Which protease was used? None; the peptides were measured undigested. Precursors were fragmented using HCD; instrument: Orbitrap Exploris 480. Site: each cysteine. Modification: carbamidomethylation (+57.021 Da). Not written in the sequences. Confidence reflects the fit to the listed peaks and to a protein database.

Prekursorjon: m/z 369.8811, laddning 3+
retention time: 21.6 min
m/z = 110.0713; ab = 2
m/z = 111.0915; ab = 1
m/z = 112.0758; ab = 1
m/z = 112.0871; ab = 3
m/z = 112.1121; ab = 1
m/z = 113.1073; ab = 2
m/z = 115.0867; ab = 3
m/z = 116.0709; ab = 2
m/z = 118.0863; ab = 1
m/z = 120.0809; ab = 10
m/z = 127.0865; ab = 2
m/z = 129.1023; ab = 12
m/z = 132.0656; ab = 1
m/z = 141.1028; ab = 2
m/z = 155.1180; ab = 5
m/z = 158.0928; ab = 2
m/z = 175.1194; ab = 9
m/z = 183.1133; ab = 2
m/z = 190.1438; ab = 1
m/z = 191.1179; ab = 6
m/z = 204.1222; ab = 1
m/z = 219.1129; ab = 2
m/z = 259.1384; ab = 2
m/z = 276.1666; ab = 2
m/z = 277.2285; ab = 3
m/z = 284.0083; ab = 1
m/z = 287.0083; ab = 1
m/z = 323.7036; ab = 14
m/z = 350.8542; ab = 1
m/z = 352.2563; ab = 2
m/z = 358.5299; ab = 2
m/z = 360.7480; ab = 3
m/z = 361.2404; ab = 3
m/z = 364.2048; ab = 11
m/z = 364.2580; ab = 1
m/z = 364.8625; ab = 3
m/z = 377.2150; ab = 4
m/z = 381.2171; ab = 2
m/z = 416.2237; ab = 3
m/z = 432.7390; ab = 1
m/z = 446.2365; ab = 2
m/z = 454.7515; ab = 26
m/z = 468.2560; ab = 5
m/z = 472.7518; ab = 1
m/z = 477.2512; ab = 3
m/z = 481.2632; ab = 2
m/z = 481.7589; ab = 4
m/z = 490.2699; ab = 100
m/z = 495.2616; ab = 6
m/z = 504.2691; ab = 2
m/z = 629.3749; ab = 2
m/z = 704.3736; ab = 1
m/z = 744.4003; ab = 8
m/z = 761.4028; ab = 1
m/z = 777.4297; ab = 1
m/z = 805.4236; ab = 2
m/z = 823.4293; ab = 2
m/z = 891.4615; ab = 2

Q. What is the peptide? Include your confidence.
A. KAFDRITTR
Confidence: very high

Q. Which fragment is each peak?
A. immonium R-NH3 112.09, immonium F 120.08, y1-NH3 158.09, y1 175.12, b2-NH3 183.11, internal-AF-CO 191.12, internal-AF 219.11, y2-NH3 259.14, y2 276.17, y5++ 323.70, prec-NH3+++ 364.20, y3 377.22, y6++ 381.22, y7-NH3++ 446.24, y7++ 454.75, y8-H2O++ 481.26, y8-NH3++ 481.76, y8++ 490.27, y5-NH3 629.37, y6-NH3 744.40, y7-NH3 891.46